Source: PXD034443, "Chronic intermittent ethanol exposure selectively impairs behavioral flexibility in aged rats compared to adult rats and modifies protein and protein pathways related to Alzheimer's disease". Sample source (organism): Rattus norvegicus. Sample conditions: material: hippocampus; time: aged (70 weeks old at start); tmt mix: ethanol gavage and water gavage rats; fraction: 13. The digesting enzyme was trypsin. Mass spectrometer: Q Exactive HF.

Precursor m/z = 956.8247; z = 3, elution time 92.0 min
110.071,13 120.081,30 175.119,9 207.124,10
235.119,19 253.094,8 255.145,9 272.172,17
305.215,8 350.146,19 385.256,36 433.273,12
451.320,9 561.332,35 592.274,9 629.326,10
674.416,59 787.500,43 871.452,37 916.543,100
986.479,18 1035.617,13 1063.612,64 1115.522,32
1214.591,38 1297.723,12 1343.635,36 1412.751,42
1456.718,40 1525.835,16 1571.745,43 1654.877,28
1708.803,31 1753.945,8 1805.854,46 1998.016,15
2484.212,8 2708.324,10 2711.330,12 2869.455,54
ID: [TMTpro]-QQLLEFPHDLEVEDLEEDIPR
Confidence in the match: 0.99
PTMs: a TMTpro tag on the N-terminus | Chemical formula: C121[13C]7H199N29[15N]2O43 | Error: +0.3 ppm | Intensity explained: 92% | Cleavages seen: 18 of 20 | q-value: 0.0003 | Source protein: Zinc finger protein neuro-d4 (Dpf1, P56163) | Protein's organism: Rattus norvegicus | Order not fixed by the main ion series: L15-E16, E17-D18
Assigned peaks: [(175.119, "y1 +R"), (272.172, "y2 +P"), (385.256, "y3 +I"), (629.326, "y5 +ED"), (871.452, "y7 +LE"), (986.479, "y8 +D"), (1115.522, "y9 +E"), (1214.591, "y10 +V"), (1343.635, "y11 +E"), (1456.718, "y12 +L"), (1571.745, "y13 +D"), (1708.803, "y14 +H"), (1805.854, "y15 +P"), (433.273, "b1 +[TMTpro]-Q"), (561.332, "b2 +Q"), (674.416, "b3 +L"), (787.500, "b4 +L"), (916.543, "b5 +E"), (1063.612, "b6 +F"), (1297.723, "b8 +PH"), (1412.751, "b9 +D"), (1525.835, "b10 +L"), (1654.877, "b11 +E"), (1753.945, "b12 +V"), (1998.016, "b14 +ED"), (2484.212, "b18"), (255.145, "y2-17"), (1035.617, "a6"), (207.124, "internal-PH-28"), (235.119, "internal-PH"), (253.094, "internal-HD"), (350.146, "internal-PHD"), (592.274, "internal-PHDLE"), (110.071, "imm(H)"), (120.081, "imm(F)"), (305.215, "cleaved tag")]